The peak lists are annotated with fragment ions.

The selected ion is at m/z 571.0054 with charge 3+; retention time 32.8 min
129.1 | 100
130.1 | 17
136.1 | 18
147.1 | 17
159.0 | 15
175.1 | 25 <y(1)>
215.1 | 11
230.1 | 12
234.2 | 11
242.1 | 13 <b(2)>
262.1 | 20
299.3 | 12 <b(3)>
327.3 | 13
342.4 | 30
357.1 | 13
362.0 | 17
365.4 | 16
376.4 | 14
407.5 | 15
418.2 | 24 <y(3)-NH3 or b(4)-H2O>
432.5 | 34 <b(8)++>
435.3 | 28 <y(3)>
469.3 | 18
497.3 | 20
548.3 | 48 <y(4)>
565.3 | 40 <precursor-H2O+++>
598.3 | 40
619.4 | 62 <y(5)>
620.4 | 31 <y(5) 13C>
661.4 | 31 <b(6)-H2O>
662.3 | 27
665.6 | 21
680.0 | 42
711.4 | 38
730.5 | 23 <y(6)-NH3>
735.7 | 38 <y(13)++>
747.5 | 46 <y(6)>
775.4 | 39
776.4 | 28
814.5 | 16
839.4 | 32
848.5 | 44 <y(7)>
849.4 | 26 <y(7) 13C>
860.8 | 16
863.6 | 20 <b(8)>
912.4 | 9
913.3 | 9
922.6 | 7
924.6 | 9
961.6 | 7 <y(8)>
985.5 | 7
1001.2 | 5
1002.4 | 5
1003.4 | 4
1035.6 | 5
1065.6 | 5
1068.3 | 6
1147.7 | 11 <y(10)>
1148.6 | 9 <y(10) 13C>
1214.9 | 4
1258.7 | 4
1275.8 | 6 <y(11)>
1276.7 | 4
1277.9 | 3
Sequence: LKGHKDAITQALFLR (confidence 99%)
Chemical formula: C78H131N23O20
Matched intensity: 43%
Bonds covered: 11 of 14
Source protein: WD repeat-containing protein 3 (WDR3, Q9UNX4)
Residues: 145-159
Measured neutral mass: 1709.994 Da

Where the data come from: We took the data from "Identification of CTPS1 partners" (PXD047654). The sample was prepared from Homo sapiens. Sample details: strain: HEK293T; material: cells; extract: GFP-Trap immunoprecipitate, on-bead tryptic digest. The digest was prepared with trypsin. The mass spectrometer used was Orbitrap Fusion, with HCD as the fragmentation method. Fragment masses are of low resolution, good to about 0.5 m/z.